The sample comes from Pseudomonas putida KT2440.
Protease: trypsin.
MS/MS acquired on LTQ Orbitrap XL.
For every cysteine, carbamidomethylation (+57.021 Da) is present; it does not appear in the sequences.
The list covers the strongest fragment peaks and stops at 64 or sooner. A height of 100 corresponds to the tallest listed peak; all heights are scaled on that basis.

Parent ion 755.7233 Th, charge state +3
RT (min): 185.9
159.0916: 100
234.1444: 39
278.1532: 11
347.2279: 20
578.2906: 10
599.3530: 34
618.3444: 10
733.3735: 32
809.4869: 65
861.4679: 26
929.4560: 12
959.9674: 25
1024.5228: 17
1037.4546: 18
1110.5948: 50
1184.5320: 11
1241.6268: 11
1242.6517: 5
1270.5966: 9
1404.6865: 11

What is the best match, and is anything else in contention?
LRELSPLWDMYKDGVDISK (prob. 98%)

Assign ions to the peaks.
y2 234.1444 | y3 347.2279 | y6 618.3444 | y7 733.3735 | y8 861.4679 | y9 1024.5228 | y10(2+) 578.2906 | y11 1270.5966 | b5 599.3530 | b7 809.4869 | b9 1110.5948 | b10 1241.6268 | b11 1404.6865 | b16(2+) 959.9674 | immonium W 159.0916

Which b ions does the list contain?
b5, b7, b9, b10, b11 and b16.